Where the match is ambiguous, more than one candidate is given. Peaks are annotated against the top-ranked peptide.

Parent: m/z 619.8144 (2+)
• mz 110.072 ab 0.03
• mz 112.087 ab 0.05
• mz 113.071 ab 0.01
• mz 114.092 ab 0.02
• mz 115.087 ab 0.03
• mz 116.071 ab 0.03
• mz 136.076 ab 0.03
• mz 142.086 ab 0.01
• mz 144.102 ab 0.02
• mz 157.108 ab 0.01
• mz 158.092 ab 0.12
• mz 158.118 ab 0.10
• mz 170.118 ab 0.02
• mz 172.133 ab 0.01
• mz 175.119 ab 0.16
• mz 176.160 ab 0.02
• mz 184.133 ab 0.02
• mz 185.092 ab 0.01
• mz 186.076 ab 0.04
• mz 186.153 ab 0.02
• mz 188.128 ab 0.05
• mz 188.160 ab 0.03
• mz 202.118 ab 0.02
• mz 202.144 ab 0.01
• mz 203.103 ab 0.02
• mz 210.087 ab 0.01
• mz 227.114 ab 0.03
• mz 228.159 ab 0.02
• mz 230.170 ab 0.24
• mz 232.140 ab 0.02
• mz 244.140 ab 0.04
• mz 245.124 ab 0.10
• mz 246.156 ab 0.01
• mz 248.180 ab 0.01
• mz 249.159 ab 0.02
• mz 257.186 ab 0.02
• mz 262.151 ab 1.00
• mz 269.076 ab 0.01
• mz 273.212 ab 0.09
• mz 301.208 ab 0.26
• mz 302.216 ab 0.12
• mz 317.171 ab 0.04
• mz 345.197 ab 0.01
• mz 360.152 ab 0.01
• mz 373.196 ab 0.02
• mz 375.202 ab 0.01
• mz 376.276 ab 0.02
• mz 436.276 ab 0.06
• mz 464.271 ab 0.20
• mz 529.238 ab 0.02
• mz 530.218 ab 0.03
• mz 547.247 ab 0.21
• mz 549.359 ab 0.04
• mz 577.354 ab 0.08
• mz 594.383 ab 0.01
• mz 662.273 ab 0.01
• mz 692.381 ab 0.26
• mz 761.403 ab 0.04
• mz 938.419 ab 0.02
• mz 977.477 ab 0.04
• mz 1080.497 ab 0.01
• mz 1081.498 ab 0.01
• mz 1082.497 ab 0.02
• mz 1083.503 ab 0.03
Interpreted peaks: 175.12 is y1, 262.15 is y2, 547.25 is y5, 662.27 is y6, 938.42 is y8, 301.21 is b1, 464.27 is b2, 577.35 is b3, 692.38 is b4, 761.40 is b5, 977.48 is b7, 157.11 is y1-H2O, 158.09 is y1-NH3, 244.14 is y2-H2O, 245.12 is y2-NH3, 360.15 is y3-NH3, 529.24 is y5-H2O, 530.22 is y5-NH3, 273.21 is a1, 436.28 is a2, 549.36 is a3, 112.09 is R-NH3 immonium, 136.08 is Y immonium, 230.17 is cleaved tag
Proposed peptide: (tmt)-AYIDS(-h2o)TDSR [low, 45%]; (tmt)-AYIDSTD(-h2o)SR [very low, 20%]; (tmt)-AYIDST(-h2o)DSR [very low, 20%]
Same sequence; the site is what is uncertain.
Organism: Mus musculus

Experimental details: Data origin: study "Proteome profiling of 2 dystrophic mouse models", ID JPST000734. Sample from Mus musculus. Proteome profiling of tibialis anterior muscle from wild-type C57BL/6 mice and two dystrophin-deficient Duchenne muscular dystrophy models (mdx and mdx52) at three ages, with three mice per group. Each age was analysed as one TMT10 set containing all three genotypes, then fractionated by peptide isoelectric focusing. Recorded for this sample: strain: C57BL/6 background; material: tibialis anterior muscle; health: mixed: healthy and Duchenne muscular dystrophy models; time: 80 weeks of age; multiplexed genotypes: wild type, mdx, mdx52 (3 mice each); fraction: IEF fraction 21. Enzyme used for proteolysis: trypsin. Run on Q Exactive, fragmented with HCD.